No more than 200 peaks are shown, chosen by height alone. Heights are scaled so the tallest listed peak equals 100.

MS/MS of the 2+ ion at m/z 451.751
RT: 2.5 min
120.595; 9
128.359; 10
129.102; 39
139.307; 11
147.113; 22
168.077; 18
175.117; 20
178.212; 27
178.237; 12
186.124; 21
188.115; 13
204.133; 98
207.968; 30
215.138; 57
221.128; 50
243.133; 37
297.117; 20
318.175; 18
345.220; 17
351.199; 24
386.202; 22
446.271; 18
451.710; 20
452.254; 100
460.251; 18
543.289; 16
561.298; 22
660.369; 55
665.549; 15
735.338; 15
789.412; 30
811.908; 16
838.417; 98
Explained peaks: 129.10 is y1-H2O | 147.11 is y1 | 186.12 is y2-H2O | 204.13 is y2 | 215.14 is a2 | 243.13 is b2 | 318.18 is y3 | 386.20 is y7-H2O²⁺ | 446.27 is y4 | 543.29 is y5-H2O | 561.30 is y5 | 660.37 is y6 | 789.41 is y7
Candidate: IEVDKNGK
Confidence: near certain
Lower-ranked matches: none found
Mods: none
Theoretical neutral mass: 901.4869 Da
Matched intensity: 45%
Bonds covered: 7 of 7

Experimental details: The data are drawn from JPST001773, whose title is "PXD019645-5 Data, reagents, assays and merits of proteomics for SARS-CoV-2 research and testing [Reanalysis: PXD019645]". The sample was digested using trypsin. Data were collected on Orbitrap Fusion Lumos.